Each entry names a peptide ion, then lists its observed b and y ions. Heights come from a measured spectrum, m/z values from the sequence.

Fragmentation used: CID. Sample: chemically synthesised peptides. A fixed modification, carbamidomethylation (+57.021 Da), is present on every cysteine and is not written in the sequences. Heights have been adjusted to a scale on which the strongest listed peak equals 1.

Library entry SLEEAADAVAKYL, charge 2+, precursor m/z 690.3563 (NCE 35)
'201.123','0.01' <b2>
'295.165','0.60' <y2>
'330.166','0.03' <b3>
'423.260','0.32' <y3>
'425.737','0.01' <y8++>
'459.209','0.04' <b4>
'461.256','0.04' <y9++>
'494.297','0.37' <y4>
'525.777','0.03' <y10++>
'530.246','0.06' <b5>
'543.277','0.32' <b11++>
'590.298','0.11' <y11++>
'593.366','0.19' <y5>
'601.283','0.35' <b6>
'624.809','0.80' <b12++>
'646.840','0.15' <y12++>
'664.403','0.11' <y6>
'716.310','0.08' <b7>
'779.430','0.12' <y7>
'787.347','0.14' <b8>
'850.467','0.12' <y8>
'886.415','0.51' <b9>
'921.504','0.08' <y9>
'957.452','0.53' <b10>
'1050.547','0.06' <y10>
'1085.547','1.00' <b11>
'1179.589','0.03' <y11>
'1248.611','0.12' <b12>

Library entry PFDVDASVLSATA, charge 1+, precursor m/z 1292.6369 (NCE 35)
'360.155','0.01' <b3>
'459.224','0.09' <b4>
'574.251','0.44' <b5>
'645.288','0.23' <b6>
'648.356','0.02' <y7>
'719.393','0.03' <y8>
'732.320','0.12' <b7>
'831.388','0.26' <b8>
'834.420','0.04' <y9>
'933.489','0.02' <y10>
'944.472','0.64' <b9>
'1031.504','0.36' <b10>
'1048.516','0.04' <y11>
'1102.542','0.47' <b11>
'1195.584','0.04' <y12>
'1203.589','1.00' <b12>

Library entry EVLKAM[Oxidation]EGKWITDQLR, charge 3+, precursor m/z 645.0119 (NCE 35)
'229.118','0.05' <b2>
'288.203','0.03' <y2>
'342.202','0.02' <b3>
'373.214','0.01' <y6++>
'416.262','0.33' <y3>
'466.253','0.13' <y7++>
'470.297','0.03' <b4>
'501.768','0.02' <b9++>
'530.301','0.05' <y8++>
'531.289','0.29' <y4>
'541.334','0.02' <b5>
'558.812','0.27' <y9++>
'594.808','0.14' <b10++>
'632.336','1.00' <y5>
'688.370','0.03' <b6>
'696.851','0.14' <y11++>
'701.874','0.07' <b12++>
'732.369','0.53' <y12++>
'745.420','0.65' <y6>
'759.387','0.20' <b13++>
'796.417','0.32' <y13++>
'817.412','0.12' <b7>
'823.416','0.03' <b14++>
'852.959','0.45' <y14++>
'874.434','0.05' <b8>
'879.958','0.03' <b15++>
'931.500','0.64' <y7>
'1002.529','0.12' <b9>
'1059.595','0.01' <y8>
'1116.616','0.02' <y9>

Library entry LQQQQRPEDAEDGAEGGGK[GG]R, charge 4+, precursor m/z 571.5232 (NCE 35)
'175.119','0.02' <y1>
'209.132','0.02' <y2++>
'237.643','0.05' <y3++>
'239.793','0.03' <y6+++>
'242.150','0.13' <b2>
'266.154','0.07' <y4++>
'294.664','0.16' <y5++>
'359.186','0.08' <y6++>
'363.836','0.01' <y10+++>
'370.208','0.03' <b3>
'387.515','0.03' <y11+++>
'391.717','0.06' <b6++>
'394.704','0.08' <y7++>
'417.257','0.05' <y2>
'423.215','0.09' <y8++>
'425.857','0.02' <y12+++>
'440.243','0.01' <b7++>
'468.871','0.02' <y13+++>
'474.278','0.14' <y3>
'480.728','0.11' <y9++>
'498.267','0.06' <b4>
'501.222','0.06' <y14+++>
'504.765','0.06' <b8++>
'531.300','0.27' <y4>
'545.250','0.08' <y10++>
'553.256','0.24' <y15+++>
'562.278','0.09' <b9++>
'580.768','0.02' <y11++>
'588.321','0.71' <y5>
'595.942','0.07' <y16+++>
'597.797','0.08' <b10++>
'626.326','0.06' <b5>
'638.282','0.18' <y12++>
'662.318','0.26' <b11++>
'681.314','1.00' <y18+++>
'702.803','0.03' <y13++>
'703.658','0.02' <b19+++>
'717.364','0.21' <y6>
'719.831','0.18' <b12++>
'724.000','0.13' <y19+++>
'748.342','0.46' <b13++>
'751.329','0.14' <y14++>
'782.427','0.08' <b6>
'783.861','0.35' <b14++>
'788.401','0.03' <y7>
'829.380','0.01' <y15++>
'845.422','0.02' <y8>
'848.382','0.14' <b15++>
'876.893','0.02' <b16++>
'893.409','0.01' <y16++>
'905.404','0.01' <b17++>
'960.449','0.02' <y9>

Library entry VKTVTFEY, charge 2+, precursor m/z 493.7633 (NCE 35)
'182.081','0.53' <y1>
'228.171','0.20' <b2>
'311.124','0.27' <y2>
'329.218','0.13' <b3>
'338.705','0.20' <b6++>
'403.226','0.13' <b7++>
'428.287','0.60' <b4>
'458.192','0.47' <y3>
'529.334','0.27' <b5>
'559.240','0.53' <y4>
'658.308','0.13' <y5>
'676.403','0.33' <b6>
'759.356','0.40' <y6>
'805.445','1.00' <b7>

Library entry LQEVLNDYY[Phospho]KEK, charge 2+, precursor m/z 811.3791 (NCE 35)
'242.150','0.12' <b2>
'276.155','0.05' <y2>
'371.193','0.32' <b3>
'404.250','0.09' <y3>
'470.261','0.20' <b4>
'520.210','0.07' <y7++>
'576.752','0.09' <y8++>
'583.345','0.11' <b5>
'626.286','0.10' <y9++>
'647.280','0.21' <y4>
'673.805','0.09' <b10++>
'690.808','0.34' <y10++>
'697.388','0.09' <b6>
'738.326','0.12' <b11++>
'754.837','0.07' <y11++>
'925.370','0.40' <y6>
'975.478','0.05' <b8>
'1039.413','1.00' <y7>
'1152.497','0.97' <y8>
'1218.508','0.04' <b9>
'1251.566','0.52' <y9>
'1346.603','0.06' <b10>
'1380.608','0.30' <y10>
'1475.645','0.19' <b11>

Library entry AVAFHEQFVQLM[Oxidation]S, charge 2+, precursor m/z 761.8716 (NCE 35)
'242.150','0.01' <b3>
'253.085','0.05' <y2>
'366.169','0.11' <y3>
'389.218','0.03' <b4>
'465.727','0.02' <b8++>
'494.228','0.21' <y4>
'515.261','0.02' <b9++>
'526.277','0.04' <b5>
'567.766','0.02' <y9++>
'579.291','0.08' <b10++>
'593.296','0.11' <y5>
'635.833','0.17' <b11++>
'641.300','0.02' <y10++>
'655.320','0.07' <b6>
'676.819','0.04' <y11++>
'709.350','1.00' <b12++>
'726.353','0.06' <y12++>
'740.365','0.08' <y6>
'783.378','0.08' <b7>
'868.423','0.02' <y7>
'930.447','0.14' <b8>
'997.466','0.02' <y8>
'1029.515','0.67' <b9>
'1134.525','0.01' <y9>
'1157.574','0.32' <b10>
'1270.658','0.22' <b11>

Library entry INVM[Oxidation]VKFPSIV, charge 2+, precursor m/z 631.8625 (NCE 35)
'228.134','0.04' <b2>
'231.170','0.03' <y2>
'318.202','0.01' <y3>
'327.203','0.05' <b3>
'415.255','0.14' <y4>
'473.265','0.03' <b8++>
'474.238','0.06' <b4>
'516.781','0.09' <b9++>
'518.299','0.24' <y9++>
'562.324','0.07' <y5>
'573.307','1.00' <b5>
'575.320','0.09' <y10++>
'690.419','0.17' <y6>
'701.401','0.04' <b6>
'789.487','0.11' <y7>
'848.470','0.19' <b7>
'936.522','0.15' <y8>
'945.523','0.01' <b8>
'1032.555','0.09' <b9>
'1035.591','0.11' <y9>
'1145.639','0.06' <b10>